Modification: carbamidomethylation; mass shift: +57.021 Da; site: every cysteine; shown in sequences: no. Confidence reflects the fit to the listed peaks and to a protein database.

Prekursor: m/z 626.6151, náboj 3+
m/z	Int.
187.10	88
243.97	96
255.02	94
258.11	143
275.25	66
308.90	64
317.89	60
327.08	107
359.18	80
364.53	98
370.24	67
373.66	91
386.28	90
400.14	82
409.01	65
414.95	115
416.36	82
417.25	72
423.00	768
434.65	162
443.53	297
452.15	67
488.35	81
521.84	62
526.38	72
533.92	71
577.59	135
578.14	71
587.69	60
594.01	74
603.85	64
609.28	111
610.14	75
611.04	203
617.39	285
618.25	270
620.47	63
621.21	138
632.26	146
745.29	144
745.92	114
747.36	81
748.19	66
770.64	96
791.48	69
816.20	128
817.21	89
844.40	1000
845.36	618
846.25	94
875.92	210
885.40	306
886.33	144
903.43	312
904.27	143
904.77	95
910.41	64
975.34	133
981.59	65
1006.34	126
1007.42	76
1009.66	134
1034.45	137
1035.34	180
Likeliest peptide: ERN(deam)TDQASMPDNTAAQK (80%) / none of these (20%)
Observed mass: 1876.823 Da
Identified fragments:
258.11 a2 or y2-17
275.25 y2
423.00 y8^2
452.15 b8^2
488.35 y9^2
617.39 b5
632.26 y6
745.29 b6
747.36 y7
816.20 b7
844.40 y8
845.36 y8 M+1
885.40 b8-18
886.33 b8-18 M+1
903.43 b8
904.27 b8 M+1
975.34 y9
1034.45 b9

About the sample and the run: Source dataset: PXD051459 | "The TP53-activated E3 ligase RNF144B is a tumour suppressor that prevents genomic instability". Taxonomy: Mus musculus. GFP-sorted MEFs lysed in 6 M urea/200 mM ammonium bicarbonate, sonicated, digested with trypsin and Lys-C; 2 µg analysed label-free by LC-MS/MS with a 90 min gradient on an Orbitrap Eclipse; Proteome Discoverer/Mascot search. Conditions of this sample: material: oncogene-expressing (E1A, HRas G12V) mouse embryonic fibroblasts; genotype: control shRNA (Renilla); medium: DMEM with 10% FBS. The proteins underwent trypsin digestion. Tandem mass spectra were obtained on Orbitrap Eclipse by means of HCD fragmentation. Fragment tolerance: 0.5 m/z.